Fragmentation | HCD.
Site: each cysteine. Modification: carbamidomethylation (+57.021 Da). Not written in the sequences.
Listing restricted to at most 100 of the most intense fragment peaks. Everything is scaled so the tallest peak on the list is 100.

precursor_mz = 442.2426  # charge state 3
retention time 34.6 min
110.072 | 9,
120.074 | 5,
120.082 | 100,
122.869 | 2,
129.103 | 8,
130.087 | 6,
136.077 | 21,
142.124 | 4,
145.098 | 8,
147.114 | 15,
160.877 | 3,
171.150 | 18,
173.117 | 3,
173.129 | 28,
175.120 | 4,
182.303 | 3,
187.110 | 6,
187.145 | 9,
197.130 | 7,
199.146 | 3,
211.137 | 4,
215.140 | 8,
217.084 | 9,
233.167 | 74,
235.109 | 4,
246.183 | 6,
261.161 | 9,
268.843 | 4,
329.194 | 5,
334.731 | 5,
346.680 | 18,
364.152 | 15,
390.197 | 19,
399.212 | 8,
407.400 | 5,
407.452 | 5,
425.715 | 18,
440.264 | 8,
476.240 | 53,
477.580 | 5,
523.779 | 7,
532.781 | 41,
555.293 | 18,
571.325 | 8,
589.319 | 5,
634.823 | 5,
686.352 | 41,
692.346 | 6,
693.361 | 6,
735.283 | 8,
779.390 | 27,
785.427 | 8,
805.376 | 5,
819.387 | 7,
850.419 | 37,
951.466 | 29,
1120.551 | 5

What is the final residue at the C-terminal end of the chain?
Lysine [K].

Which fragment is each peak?
y(1)+ (147.11), y(2)+ (246.18), y(4)+ (440.26), y(5)+ (555.29), y(6)+ (692.35), y(6)++ (346.68), y(7)+ (779.39), y(7)++ (390.20), y(8)+ (850.42), y(8)++ (425.72), y(9)+ (951.47), y(9)++ (476.24), y(10)++ (532.78), y(11)++ (589.32), b(2)+ (261.16), y(1)-H2O+ (129.10), y(1)-NH3+ (130.09), y(10)-H2O++ (523.78), a(2)+ (233.17), int. IT-CO (187.15), int. IT-H2O (197.13), int. IT (215.14), imm H (110.07), imm F (120.08)

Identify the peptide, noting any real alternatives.
FIITASHDGHVK, 99%

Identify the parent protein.
Peptidylprolyl isomerase domain and WD repeat-containing protein 1 (PPWD1, Q96BP3), residues 103 to 114.

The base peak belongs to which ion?
What appears at m/z 120.082 is imm F, namely the immonium ion of phenylalanine.

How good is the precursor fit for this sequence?
Using the theoretical m/z of 442.2385, one obtains an error of +9.4 ppm.